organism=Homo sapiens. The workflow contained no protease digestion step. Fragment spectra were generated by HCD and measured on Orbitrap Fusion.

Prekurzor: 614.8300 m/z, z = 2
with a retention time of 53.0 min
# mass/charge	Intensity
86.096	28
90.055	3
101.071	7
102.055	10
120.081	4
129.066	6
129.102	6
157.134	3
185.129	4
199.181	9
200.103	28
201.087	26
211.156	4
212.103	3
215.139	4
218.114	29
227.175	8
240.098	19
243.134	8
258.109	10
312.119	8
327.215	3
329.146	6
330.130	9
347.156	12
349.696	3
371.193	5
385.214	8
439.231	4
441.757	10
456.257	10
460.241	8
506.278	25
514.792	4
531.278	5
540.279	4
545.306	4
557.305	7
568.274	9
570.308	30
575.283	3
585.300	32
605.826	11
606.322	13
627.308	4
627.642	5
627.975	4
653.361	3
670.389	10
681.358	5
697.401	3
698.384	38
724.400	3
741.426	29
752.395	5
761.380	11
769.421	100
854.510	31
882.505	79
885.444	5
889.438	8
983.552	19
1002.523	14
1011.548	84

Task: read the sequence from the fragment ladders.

Precursor neutral mass is 1227.645 Da (m/z 614.8300, charge state 2+).

y ladder as read from the C-terminus, with water plus a proton (19.018) as the base:
y1 90.055: +71.037 = A
y2 218.114: +128.059 = Q
y3 347.156: +129.042 = E
y4 460.241: +113.085 = L/I
y5 531.278: +71.037 = A
The whole peptide (MH+) lies 697.37 above the last y ion, matching an unresolved gap

b fragments, read from the N-terminus, starting with one proton (1.007):
b? 327.215: +326.208 = an unresolved gap
b? 456.257: +129.042 = E
b? 585.300: +129.043 = E
b? 698.384: +113.084 = L/I
b? 769.421: +71.037 = A
b? 882.505: +113.084 = L/I
b? 1011.548: +129.043 = E
Mass difference, last b ion to MH+ minus H2O: 199.09 = a gap (could be A + Q, in either order)

So far the sequence reads {326.208}EELALEQA, with masses in place of the unread parts. L = Leu or Ile.

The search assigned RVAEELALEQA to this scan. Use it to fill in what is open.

326.208: RVA, 326.207 by calculation
Its calculated mass is 1227.646 Da, and the precursor gives 1227.645.

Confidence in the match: 99%
Interpreted peaks:
* 86.096 = L/I immonium
* 90.055 = y1
* 101.071 = Q immonium
* 102.055 = E immonium
* 157.134 = int LA-28
* 185.129 = int LA
* 200.103 = y2-18
* 201.087 = y2-17
* 215.139 = int EL-28
* 218.114 = y2
* 240.098 = int EQ-18
* 243.134 = int EL
* 258.109 = int EQ
* 327.215 = b3
* 329.146 = y3-18
* 330.130 = y3-17
* 347.156 = y3
* 349.696 = b6(2+)
* 371.193 = int LEQ
* 385.214 = b7(2+)
* 439.231 = b4-17
* 441.757 = b8(2+)
* 456.257 = b4
* 460.241 = y4
* 506.278 = b9(2+)
* 531.278 = y5
* 557.305 = a5
* 568.274 = b5-17
* 570.308 = b10(2+)
* 585.300 = b5
* 605.826 = p-18(2+)
* 606.322 = p-17(2+)
* 670.389 = a6
* 681.358 = b6-17
* 698.384 = b6
* 741.426 = a7
* 752.395 = b7-17
* 769.421 = b7
* 854.510 = a8
* 882.505 = b8
* 983.552 = a9
* 1011.548 = b9